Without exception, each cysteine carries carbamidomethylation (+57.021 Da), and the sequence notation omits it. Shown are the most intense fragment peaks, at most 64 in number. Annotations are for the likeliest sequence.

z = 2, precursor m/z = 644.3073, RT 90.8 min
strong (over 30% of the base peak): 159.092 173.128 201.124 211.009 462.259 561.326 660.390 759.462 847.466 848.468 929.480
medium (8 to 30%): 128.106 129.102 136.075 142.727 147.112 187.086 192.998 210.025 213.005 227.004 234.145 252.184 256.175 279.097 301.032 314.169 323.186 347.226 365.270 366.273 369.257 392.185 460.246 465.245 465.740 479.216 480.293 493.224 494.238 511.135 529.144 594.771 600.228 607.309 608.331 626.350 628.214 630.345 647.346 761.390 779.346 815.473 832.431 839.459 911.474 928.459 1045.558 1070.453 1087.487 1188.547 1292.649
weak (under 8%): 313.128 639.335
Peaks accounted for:
* 159.092 = immonium W
* 323.186 = y3
* 460.246 = y4
* 465.245 = y9 2+
* 630.345 = y6
* 761.390 = y7
* 832.431 = y8
* 911.474 = y9-H2O
* 929.480 = y9
Putative peptide: DGWPAMGIHGDK(+4)
Conf.: high
Mods: a SILAC label on K12
Elemental formula: C56H78[2H]4N16O17S
Precursor error: -1.2 ppm
Bonds covered: 6 of 11
From protein: Probable ATP-dependent RNA helicase DDX5 (DDX5, P17844)
Location: 364-375
Species: Homo sapiens

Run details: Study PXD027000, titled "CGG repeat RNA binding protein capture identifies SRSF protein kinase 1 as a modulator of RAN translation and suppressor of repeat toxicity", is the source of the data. The material is from Homo sapiens. Recorded for this sample: strain: HEK293T; material: cells; extract: FLAG pull-down of PP7-tagged RNA. The proteins were cleaved with trypsin. Instrument and fragmentation method: Orbitrap Fusion, HCD.